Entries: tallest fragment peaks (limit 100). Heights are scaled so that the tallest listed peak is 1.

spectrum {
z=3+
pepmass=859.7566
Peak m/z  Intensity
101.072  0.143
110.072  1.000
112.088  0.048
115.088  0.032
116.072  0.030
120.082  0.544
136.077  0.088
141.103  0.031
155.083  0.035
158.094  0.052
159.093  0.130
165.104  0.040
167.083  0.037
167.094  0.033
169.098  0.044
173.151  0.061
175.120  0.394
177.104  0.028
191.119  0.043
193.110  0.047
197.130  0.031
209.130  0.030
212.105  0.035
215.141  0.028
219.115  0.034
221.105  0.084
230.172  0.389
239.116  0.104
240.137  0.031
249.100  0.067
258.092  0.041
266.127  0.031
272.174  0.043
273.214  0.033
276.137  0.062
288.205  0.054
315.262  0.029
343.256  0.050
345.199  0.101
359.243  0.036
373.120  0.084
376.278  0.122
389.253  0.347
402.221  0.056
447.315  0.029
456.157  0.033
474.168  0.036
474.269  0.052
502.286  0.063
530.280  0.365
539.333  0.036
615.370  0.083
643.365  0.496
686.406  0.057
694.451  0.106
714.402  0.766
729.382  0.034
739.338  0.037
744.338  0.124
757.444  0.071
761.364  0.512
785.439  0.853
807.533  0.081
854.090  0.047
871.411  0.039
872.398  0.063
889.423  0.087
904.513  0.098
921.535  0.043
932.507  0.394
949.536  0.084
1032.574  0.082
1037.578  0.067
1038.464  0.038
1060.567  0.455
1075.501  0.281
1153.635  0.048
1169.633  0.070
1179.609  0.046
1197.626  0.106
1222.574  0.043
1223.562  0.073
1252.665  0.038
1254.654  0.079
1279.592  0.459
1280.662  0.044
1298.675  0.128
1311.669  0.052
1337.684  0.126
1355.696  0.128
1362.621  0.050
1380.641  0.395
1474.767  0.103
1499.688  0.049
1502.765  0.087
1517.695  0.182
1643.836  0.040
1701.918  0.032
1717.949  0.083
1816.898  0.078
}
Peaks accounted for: 175.120 -> y1 +R, 288.205 -> y2 +L, 389.253 -> y3 +T, 761.364 -> y6 +PC[Carbamidomethyl]D, 889.423 -> y7 +Q, 1075.501 -> y8 +W, 1222.574 -> y9 +F, 1279.592 -> y10 +G, 1380.641 -> y11 +T, 1517.695 -> y12 +H, 345.199 -> b1 +[TMT6plex]-D, 402.221 -> b2 +G, 530.280 -> b3 +Q, 643.365 -> b4 +L, 714.402 -> b5 +A, 785.439 -> b6 +A, 932.507 -> b7 +F, 1060.567 -> b8 +Q, 1197.626 -> b9 +H, 1298.675 -> b10 +T, 1355.696 -> b11 +G, 1502.765 -> b12 +F, 1816.898 -> b14 +WQ, 158.094 -> y1-NH3, 744.338 -> y6-NH3, 871.411 -> y7-H2O, 872.398 -> y7-NH3, 1362.621 -> y11-H2O, 1499.688 -> y12-H2O, 1179.609 -> b9-H2O, 1280.662 -> b10-H2O, 1337.684 -> b11-H2O, 502.286 -> a3, 615.370 -> a4, 686.406 -> a5, 757.444 -> a6, 904.513 -> a7, 1032.574 -> a8, 1169.633 -> a9, 1474.767 -> a12, 854.090 -> prec-NH3^3, 191.119 -> internal AF-CO, 197.130 -> internal TL-H2O, 215.141 -> internal TL, 219.115 -> internal AF, 221.105 -> internal HT-H2O, 239.116 -> internal HT, 258.092 -> internal PC[Carbamidomethyl], 266.127 -> internal QH, 276.137 -> internal FQ, 373.120 -> internal PC[Carbamidomethyl]D, 474.168 -> internal PC[Carbamidomethyl]DT, 101.072 -> imm(Q), 110.072 -> imm(H), 112.088 -> imm(R-NH3), 120.082 -> imm(F), 159.093 -> imm(W), 230.172 -> cleaved tag
Candidate: [TMT6plex]-DGQLAAFQHTGFWQPC[Carbamidomethyl]DTLR
Confidence: 99%
Molecular formula: C112[13C]4H170N31[15N]O33S; Precursor mass error: +1.8 ppm; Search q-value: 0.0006; Protein match: Glucose-1-phosphate cytidylyltransferase (rfbF, Q0K7Q2); Residues: 218-237; Organism: Cupriavidus necator; Measured neutral mass: 2576.248 Da

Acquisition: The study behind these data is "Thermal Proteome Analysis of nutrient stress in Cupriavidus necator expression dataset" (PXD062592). Origin (species): Cupriavidus necator H16. Conditions of this sample: strain: H16; material: cells. Cleaved with trypsin. The spectra were recorded on Q Exactive. Multiply charged fragments may be listed at their singly charged m/z, since the data were charge-deconvoluted.